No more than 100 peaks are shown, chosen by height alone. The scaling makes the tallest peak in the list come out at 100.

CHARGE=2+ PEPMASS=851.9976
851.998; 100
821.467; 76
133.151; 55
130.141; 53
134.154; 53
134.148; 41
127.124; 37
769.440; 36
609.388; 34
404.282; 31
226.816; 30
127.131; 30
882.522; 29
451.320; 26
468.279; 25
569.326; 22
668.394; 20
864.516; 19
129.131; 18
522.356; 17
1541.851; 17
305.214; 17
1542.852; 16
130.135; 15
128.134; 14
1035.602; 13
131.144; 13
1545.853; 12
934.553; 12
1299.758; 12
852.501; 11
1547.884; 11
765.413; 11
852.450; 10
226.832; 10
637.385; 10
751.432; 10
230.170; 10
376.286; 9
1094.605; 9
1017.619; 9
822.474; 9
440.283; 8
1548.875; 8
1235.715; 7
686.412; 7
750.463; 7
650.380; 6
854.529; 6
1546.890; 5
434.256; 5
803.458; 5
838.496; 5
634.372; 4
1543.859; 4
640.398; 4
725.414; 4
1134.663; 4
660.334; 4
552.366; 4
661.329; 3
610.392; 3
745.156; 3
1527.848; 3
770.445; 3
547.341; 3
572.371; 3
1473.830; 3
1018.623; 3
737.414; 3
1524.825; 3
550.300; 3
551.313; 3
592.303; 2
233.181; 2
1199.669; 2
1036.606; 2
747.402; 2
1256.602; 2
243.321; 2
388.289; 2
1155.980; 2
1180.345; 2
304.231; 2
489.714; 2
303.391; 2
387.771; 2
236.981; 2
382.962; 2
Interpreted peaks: 851.998 prec^2, 821.467 y5, 133.151 tag reporter, 130.141 tag reporter, 134.154 tag reporter, 134.148 tag reporter, 127.124 tag reporter, 769.440 b4, 609.388 y3, 127.131 tag reporter, 882.522 b5, 451.320 y1, 468.279 b1, 569.326 b2, 668.394 b3, 864.516 b5-H2O, 129.131 tag reporter, 305.214 whole tag, 130.135 tag reporter, 128.134 tag reporter, 1035.602 y7, 131.144 tag reporter, 934.553 y6, 852.501 prec^2+i, 751.432 b4-H2O, 1094.605 b7, 822.474 y5+i, 440.283 a1, 1235.715 y9, 650.380 b3-H2O, 854.529 a5, 803.458 y5-H2O, 640.398 a3, 1134.663 y8, 552.366 y2, 610.392 y3+i, 770.445 b4+i, 551.313 b2-H2O, 1036.606 y7+i
Matches:
- [+304.2071]-YTVTLPDGTK[+304.2071] - 99%
Molecular formula: C65[13C]14H129N13[15N]4O23; Calculated mass: 1701.9798 Da; Matched intensity: 72%; Bond coverage: 8 of 9; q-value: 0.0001; Precursor neutral mass: 1701.981 Da

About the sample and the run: Digestion protease: trypsin. Data acquired on Orbitrap Fusion Lumos.